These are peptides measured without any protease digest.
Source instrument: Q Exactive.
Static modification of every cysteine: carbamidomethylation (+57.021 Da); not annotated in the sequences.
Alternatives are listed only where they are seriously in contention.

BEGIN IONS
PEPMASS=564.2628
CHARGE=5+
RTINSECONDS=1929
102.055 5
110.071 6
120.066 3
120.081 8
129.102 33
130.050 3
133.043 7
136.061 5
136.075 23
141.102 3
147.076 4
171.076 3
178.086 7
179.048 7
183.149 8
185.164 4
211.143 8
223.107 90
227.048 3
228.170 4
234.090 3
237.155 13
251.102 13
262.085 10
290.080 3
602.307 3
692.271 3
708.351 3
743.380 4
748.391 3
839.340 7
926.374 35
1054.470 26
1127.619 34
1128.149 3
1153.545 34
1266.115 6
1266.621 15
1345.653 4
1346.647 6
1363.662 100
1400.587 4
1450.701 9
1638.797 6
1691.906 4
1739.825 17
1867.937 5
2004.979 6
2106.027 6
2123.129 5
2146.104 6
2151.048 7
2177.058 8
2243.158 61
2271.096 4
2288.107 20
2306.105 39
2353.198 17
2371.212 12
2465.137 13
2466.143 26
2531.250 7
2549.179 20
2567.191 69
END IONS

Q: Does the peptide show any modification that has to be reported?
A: Negative.

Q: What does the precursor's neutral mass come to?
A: Applying (m/z − 1.00728) × 5 yields 2816.278 Da.

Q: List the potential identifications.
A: SYTCEATHKTSTSPIVKSFNRNEC
Match probability: 99%

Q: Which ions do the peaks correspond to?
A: 179.048 -> y1+; 692.271 -> y5+; 839.340 -> y6+; 926.374 -> y7+; 1054.470 -> y8+; 1153.545 -> y9+; 1266.621 -> y10+; 1363.662 -> y11+; 1450.701 -> y12+; 1638.797 -> y14+; 1739.825 -> y15+; 1867.937 -> y16+; 2004.979 -> y17+; 2106.027 -> y18+; 2177.058 -> y19+; 2306.105 -> y20+; 2466.143 -> y21+; 2567.191 -> y22+; 251.102 -> b2+; 290.080 -> y2-H2O+; 1345.653 -> y11-H2O+; 1346.647 -> y11-NH3+; 2288.107 -> y20-H2O+; 2549.179 -> y22-H2O+; 223.107 -> a2+; 183.149 -> internal-PI-CO; 211.143 -> internal-PI; 228.170 -> internal-VK; 234.090 -> internal-TC-CO; 262.085 -> internal-TC; 102.055 -> immonium E; 110.071 -> immonium H; 120.081 -> immonium F; 133.043 -> immonium C(cam); 136.075 -> immonium Y

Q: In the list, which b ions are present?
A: b2.

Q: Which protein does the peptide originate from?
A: Immunoglobulin kappa constant (Igkc, P01837), residues 84 to 107 (not unique: other genes encoding it, 12).

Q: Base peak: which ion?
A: mz=1363.662; ion=y11+; description=the last 11 residues (PIVKSFNRNEC), charge 1+